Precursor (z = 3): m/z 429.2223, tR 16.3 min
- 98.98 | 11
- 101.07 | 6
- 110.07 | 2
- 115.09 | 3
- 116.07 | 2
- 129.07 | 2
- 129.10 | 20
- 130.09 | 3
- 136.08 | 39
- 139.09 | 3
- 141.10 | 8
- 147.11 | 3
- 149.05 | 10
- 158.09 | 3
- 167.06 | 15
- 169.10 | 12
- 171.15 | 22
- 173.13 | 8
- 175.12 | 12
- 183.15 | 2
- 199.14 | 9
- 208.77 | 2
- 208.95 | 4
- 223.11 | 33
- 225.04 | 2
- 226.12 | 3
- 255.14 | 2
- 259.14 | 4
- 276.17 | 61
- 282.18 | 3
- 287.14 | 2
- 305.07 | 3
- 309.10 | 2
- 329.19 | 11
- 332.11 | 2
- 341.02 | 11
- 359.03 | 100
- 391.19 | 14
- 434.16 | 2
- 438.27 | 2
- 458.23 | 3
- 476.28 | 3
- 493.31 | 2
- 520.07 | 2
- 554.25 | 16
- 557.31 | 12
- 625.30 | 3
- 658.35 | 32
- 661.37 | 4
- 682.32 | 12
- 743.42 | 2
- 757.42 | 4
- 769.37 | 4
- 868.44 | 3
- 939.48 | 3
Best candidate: KFVTQGAYDTR, probability 0.99
Modified residues: none
Monoisotopic mass: 1284.6463 Da
Explained intensity: 31%
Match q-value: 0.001
Stretches of unproven order: K1-F2, V3-T4, D9-T10
Fragment ions: 175.12 is y_1 +R | 391.19 is y_3 +DT | 554.25 is y_4 +Y | 625.30 is y_5 +A | 682.32 is y_6 +G | 276.17 is b_2 +KF | 476.28 is b_4 +VT | 661.37 is b_6 +QG | 158.09 is y_1-NH3 | 259.14 is b_2-NH3 | 287.14 is int. TQG | 101.07 is immonium Q | 136.08 is immonium Y

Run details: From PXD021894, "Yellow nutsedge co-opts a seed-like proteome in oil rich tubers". Sample details: organism: Cyperus esculentus var. sativus. Digest: trypsin. Setup: Q Exactive HF, HCD.